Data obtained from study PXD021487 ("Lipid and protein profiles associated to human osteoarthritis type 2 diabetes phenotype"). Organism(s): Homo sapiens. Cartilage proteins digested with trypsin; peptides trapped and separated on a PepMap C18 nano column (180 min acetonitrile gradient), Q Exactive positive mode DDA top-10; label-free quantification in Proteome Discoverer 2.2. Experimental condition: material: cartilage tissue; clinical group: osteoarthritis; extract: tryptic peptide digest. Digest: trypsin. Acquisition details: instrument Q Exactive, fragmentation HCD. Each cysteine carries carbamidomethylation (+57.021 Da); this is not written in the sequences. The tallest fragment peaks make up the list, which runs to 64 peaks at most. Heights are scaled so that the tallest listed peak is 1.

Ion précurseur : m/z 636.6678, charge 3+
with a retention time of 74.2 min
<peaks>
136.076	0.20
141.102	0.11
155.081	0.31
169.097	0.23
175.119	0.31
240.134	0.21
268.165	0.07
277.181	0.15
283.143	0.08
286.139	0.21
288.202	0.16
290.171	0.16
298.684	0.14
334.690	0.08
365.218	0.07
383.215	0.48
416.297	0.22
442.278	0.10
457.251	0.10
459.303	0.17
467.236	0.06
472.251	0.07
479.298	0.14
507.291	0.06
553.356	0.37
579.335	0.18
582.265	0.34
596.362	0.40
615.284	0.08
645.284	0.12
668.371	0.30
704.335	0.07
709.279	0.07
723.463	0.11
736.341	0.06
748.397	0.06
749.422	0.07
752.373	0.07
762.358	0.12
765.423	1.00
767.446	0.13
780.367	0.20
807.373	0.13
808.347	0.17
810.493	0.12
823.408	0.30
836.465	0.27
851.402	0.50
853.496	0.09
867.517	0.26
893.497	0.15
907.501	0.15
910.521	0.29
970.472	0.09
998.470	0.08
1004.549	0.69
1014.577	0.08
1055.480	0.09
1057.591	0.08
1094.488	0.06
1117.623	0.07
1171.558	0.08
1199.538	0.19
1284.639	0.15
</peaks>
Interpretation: FYRDPTAFGSGIHK[Carbamyl]IR, probability 90%
Modified residues: carbamylation on K14; Chemical formula: C87H130N26O23; Precursor neutral mass: 1906.982 Da; Order taken from the database: F1-R3, P5-T6, S10-G11
Identified fragments: [(136.076, "immonium Y"), (175.119, "y1"), (283.143, "a2"), (288.202, "y2"), (290.171, "y4-NH3++"), (298.684, "y4++"), (442.278, "y3-NH3"), (459.303, "y3"), (467.236, "b3"), (579.335, "y4-NH3"), (582.265, "b4"), (596.362, "y4"), (752.373, "a6"), (762.358, "b6-H2O"), (780.367, "b6"), (823.408, "a7"), (836.465, "y7-NH3"), (851.402, "b7"), (853.496, "y7"), (893.497, "y8-NH3"), (910.521, "y8"), (970.472, "a8"), (998.470, "b8"), (1055.480, "b9"), (1057.591, "y9"), (1199.538, "b11")]